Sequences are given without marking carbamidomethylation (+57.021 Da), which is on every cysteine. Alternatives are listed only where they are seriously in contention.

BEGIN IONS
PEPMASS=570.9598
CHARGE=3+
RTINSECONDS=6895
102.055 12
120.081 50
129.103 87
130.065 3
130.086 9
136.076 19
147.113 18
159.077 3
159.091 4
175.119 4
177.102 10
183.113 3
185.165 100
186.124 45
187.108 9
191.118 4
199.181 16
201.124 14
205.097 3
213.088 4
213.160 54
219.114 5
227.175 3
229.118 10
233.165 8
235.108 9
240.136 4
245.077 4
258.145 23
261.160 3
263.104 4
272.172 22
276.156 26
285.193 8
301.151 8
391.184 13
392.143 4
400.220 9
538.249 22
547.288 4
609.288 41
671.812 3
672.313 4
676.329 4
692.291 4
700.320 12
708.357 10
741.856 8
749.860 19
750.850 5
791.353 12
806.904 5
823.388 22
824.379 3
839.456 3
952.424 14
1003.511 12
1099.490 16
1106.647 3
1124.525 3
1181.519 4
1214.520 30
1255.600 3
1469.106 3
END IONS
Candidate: VLVGKN(+0.98)FEDVAFDEK 0.99
Chemical formula: C78H119N17O26; Theoretical neutral mass: 1709.8512 Da; Mass error: +3.7 ppm; Cleavages seen: 13 of 14; Protein match: Protein disulfide-isomerase (P4HB, P07237); Position in protein: 371-385; Organism: Homo sapiens; Neutral mass: 1709.858 Da; Residues whose order the peaks leave open: V1-L2
Interpreted peaks: Imm-E 102.06; Imm-F 120.08; y1-H2O 129.10; y1-NH3 130.09; y1 147.11; a2 185.17; GK internal 186.12; AF-CO internal 191.12; b2 213.16; AF internal 219.11; N(+0.98)F-CO internal 235.11; ED internal 245.08; y2-H2O 258.15; N(+0.98)F internal 263.10; y2 276.16; VGK internal 285.19; GKN(+0.98) internal 301.15; y3 391.18; N(+0.98)FE internal 392.14; VGKN(+0.98) internal 400.22; y4 538.25; y5 609.29; y11(2+) 671.81; y11(2+) iso1 672.31; y12(2+) 700.32; y6 708.36; y13(2+) 749.86; y7 823.39; y8 952.42; b9 1003.51; y9 1099.49; y10 1214.52

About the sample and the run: The specimen is from Homo sapiens. Recorded for this sample: material: cell line. The proteins were cleaved with trypsin. Dissociation method: HCD.